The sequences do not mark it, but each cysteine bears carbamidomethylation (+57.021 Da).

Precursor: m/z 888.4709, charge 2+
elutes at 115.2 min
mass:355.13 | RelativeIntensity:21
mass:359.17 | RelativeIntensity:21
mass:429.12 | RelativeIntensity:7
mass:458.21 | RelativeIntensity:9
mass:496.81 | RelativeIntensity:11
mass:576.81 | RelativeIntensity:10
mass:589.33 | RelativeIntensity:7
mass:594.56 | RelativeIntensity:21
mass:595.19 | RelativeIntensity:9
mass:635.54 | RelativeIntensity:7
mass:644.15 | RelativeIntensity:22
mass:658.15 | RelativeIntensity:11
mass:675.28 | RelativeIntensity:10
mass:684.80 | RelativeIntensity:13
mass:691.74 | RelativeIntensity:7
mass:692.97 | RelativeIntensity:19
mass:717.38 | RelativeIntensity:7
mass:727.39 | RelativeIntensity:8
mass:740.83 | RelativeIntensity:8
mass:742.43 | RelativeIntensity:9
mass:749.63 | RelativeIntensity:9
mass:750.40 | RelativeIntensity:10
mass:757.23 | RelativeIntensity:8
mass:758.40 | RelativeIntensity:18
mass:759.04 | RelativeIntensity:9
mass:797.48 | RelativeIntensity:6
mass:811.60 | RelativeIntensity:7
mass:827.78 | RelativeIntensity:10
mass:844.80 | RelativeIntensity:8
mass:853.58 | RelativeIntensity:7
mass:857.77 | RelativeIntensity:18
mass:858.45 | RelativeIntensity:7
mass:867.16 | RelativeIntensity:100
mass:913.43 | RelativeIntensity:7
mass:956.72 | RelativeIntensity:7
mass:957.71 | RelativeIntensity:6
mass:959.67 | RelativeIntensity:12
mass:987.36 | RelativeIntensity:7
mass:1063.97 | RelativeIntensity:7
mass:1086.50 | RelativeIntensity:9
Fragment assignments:
| m/z | ion |
|---|---|
| 359.17 | y_3+ |
| 458.21 | y_4+ |
| 758.40 | y_14++ |
| 913.43 | y_8+ |
ID: LFPDSMTATQLLVPSR
Probability correct: 70%
Competing matches: something unlisted (confidence 30%)
Precursor neutral mass: 1774.927 Da

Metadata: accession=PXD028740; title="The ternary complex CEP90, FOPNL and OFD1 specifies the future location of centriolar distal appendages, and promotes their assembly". The sample originates from Homo sapiens. Experimental condition: strain: HEK293 Flp-In T-REx; material: centrosome-nucleus complexes; extract: streptavidin pull-down (BioID). Digestion: trypsin. Fragmentation: CID; instrument: Orbitrap Fusion. MS2 resolution: low (0.5 m/z tolerance).